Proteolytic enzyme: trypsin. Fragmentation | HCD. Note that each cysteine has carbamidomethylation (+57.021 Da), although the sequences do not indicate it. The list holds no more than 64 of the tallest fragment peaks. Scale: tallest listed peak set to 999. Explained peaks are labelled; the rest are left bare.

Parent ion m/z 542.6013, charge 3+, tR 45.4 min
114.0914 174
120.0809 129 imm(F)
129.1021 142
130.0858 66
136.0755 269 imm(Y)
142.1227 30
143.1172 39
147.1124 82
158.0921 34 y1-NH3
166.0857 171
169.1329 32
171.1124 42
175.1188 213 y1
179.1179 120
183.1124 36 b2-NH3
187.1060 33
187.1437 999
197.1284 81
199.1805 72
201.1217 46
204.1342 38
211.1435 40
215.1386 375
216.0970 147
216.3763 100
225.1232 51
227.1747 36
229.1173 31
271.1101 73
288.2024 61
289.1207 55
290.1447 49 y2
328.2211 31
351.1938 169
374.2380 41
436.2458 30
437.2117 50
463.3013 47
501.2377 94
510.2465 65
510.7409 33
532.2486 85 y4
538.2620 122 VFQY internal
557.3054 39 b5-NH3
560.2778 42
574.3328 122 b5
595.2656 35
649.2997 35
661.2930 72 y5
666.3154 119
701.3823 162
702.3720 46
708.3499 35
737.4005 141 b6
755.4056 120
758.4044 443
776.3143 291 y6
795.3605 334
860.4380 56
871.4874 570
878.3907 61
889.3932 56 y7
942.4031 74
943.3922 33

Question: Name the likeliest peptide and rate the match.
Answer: KAVFQYIDENQDR
P(correct): 99%